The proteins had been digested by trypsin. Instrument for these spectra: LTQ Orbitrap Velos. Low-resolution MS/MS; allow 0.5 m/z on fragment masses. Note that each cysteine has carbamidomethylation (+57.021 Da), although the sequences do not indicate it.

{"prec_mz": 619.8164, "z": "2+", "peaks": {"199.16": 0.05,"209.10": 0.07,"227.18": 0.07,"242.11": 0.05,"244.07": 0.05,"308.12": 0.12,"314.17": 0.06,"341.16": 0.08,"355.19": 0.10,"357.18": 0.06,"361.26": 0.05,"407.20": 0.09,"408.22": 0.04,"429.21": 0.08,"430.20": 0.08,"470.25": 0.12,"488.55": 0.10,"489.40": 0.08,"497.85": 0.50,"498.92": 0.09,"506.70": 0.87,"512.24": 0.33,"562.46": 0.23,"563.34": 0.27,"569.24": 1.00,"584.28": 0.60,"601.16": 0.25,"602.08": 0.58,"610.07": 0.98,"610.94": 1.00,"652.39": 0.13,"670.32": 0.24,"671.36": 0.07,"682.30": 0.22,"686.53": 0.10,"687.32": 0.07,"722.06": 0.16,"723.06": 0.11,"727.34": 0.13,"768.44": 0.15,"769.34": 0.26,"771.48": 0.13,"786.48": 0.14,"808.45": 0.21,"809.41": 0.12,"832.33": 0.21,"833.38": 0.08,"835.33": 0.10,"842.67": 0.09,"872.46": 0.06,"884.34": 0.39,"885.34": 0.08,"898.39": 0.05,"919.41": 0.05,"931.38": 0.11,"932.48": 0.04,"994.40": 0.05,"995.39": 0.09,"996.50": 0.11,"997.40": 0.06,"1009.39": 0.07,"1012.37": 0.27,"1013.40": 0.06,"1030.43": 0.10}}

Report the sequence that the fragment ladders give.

The uncharged mass of the precursor at m/z 619.8164 (2+) is 1237.618 Da.

y fragments, read from the C-terminus, starting with one water and one proton (19.018):
y(n) 341.16: +322.14 = a gap, not read here
y(n) 512.24: +171.08 = a gap consistent with G + N
y(n) 569.24: +57.00 = G
y(n) 682.30: +113.06 = L/I
y(n) 769.34: +87.04 = S
y(n) 884.34: +115.00 = D
y(n) 1012.37: +128.03 = K/Q
Difference between MH+ and the last y ion: 226.26 = a gap consistent with E + P, or L/I + L/I

With a proton (1.007) as the starting point, the b ladder from the N-terminus reads:
b2 227.18: +226.17 = a gap consistent with E + P, or L/I + L/I
b3 355.19: +128.01 = K/Q
b4 470.25: +115.06 = D
b6 670.32: +200.07 = a gap consistent with A + E, or L/I + S, or T + V
b7 727.34: +57.02 = G
b9 898.39: +171.05 = a gap consistent with G + N
Beyond the last b ion, up to the whole peptide (MH+, less water): 322.22 = a gap, not read here

So far the sequence reads {226.17}(K/Q)DSLG{171.05}{322.14}, with masses in place of the unread parts. Each L may be isoleucine.

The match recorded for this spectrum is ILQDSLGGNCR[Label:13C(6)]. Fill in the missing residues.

226.17: IL, 226.168 by calculation
171.05: GN, 171.064 by calculation
322.14: C[Carbamidomethyl]R[Label:13C(6)], 322.152 by calculation
The peptide's calculated mass is 1237.618 Da.

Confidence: 0.99
Marked peaks: a2 = 199.16; b2-H2O = 209.10; b2 = 227.18; y2 = 341.16; b3 = 355.19; b4 = 470.25; y9-H2O 2+ = 497.85; y9 2+ = 506.70; y4 = 512.24; y10 2+ = 563.34; y5 = 569.24; p-H2O 2+ = 610.94; b6-H2O = 652.39; b6 = 670.32; b6 isotope = 671.36; y6 = 682.30; b7 = 727.34; y7 = 769.34; y8 = 884.34; y8 isotope = 885.34; b9 = 898.39; y9-H2O = 994.40; y9-NH3 = 995.39; y9 = 1012.37; y9 isotope = 1013.40; a10 = 1030.43